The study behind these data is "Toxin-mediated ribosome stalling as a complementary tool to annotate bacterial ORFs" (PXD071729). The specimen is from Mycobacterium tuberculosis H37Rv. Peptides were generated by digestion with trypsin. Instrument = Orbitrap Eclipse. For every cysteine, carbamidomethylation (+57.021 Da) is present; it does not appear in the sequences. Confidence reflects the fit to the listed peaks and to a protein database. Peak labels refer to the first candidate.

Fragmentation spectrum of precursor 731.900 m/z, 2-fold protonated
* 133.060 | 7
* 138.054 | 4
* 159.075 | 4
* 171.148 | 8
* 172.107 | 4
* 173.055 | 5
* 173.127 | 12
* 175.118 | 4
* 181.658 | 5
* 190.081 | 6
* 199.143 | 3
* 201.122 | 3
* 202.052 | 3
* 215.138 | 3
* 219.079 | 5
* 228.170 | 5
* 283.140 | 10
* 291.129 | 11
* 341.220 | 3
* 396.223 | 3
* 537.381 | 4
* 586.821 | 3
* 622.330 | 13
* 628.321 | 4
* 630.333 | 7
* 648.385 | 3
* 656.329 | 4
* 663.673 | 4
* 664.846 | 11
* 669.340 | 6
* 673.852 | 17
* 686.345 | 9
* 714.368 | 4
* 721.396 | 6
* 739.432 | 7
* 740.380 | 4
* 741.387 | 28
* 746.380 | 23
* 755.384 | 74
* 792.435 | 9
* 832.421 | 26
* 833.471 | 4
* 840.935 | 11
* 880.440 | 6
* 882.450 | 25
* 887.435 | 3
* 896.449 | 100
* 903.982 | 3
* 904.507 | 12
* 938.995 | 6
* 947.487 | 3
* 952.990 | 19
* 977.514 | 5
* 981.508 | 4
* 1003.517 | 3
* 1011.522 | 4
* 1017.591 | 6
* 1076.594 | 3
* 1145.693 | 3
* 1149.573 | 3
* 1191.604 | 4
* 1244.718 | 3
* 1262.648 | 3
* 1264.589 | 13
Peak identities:
y9	833.471
y10	904.507
y11	1017.591
y13	1244.718
b2	219.079
b6	630.333
y2-H2O	228.170
Rank 1: AM(+15.99)VQLATAASGTVVK
Assignment confidence: fairly confident
Lower-ranked matches: none
Modified residues: oxidation on M2
Chemical formula: C62H111N17O21S
Monoisotopic mass: 1461.7861 Da
Matched intensity: 7%
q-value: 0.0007
Species: Mycobacterium tuberculosis
Precursor neutral mass: 1461.785 Da
Residues whose order the peaks leave open: A1-M2, V3-Q4, T7-K15